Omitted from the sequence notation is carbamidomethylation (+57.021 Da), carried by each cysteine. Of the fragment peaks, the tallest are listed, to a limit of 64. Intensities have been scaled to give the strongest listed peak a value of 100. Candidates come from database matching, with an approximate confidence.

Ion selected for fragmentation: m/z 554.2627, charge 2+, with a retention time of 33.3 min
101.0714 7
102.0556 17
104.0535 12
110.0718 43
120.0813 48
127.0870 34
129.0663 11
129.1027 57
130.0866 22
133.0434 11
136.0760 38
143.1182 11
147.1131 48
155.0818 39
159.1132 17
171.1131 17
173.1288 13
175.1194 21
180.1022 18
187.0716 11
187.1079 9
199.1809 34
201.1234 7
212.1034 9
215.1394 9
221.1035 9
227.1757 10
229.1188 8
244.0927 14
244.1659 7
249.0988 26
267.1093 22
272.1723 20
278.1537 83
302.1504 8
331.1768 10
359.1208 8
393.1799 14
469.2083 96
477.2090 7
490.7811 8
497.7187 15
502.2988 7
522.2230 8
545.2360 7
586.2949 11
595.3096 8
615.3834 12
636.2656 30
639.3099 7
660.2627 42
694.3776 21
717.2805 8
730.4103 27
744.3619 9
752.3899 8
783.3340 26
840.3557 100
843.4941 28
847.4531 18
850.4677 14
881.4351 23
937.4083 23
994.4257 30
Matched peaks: 840.3557: y7 | 469.2083: y8²⁺ | 278.1537: y2 | 129.1027: y1-H2O | 120.0813: imm(F) | 147.1131: y1 | 660.2627: internal-PGFNEN(deam) | 155.0818: internal-GP | 127.0870: internal-GP-CO | 636.2656: y5 | 994.4257: y9 | 783.3340: y6 | 937.4083: y8 | 130.0866: y1-NH3 | 102.0556: imm(E) | 171.1131: b2 | 497.7187: y9²⁺ | 244.0927: internal-NE | 393.1799: y3 | 104.0535: imm(M) | 143.1182: a2 | 586.2949: b6 | 212.1034: internal-GPG | 302.1504: internal-PGF | 359.1208: internal-NEN(deam) | 522.2230: y4 | 545.2360: internal-PGFNE
Proposed peptide: LGPGFNEN(deam)MK
Assignment confidence: 99%
Formula: C48H74N12O16S
Calculated monoisotopic mass: 1106.5066 Da
Mass error: +3.8 ppm
Intensity explained: 59%
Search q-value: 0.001
Source protein: glutamate carboxypeptidase II (LOC116287417, A0A6P8HBS9)
Neutral mass: 1106.511 Da
Order not shown by the fragments: none

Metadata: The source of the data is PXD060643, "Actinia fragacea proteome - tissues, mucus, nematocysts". Taxonomy: Actinia fragacea. The sample: extract: SDT buffer protein extract, trypsin digest. The proteins were cleaved with trypsin. Mass spectrometer Q Exactive HF, fragmentation HCD.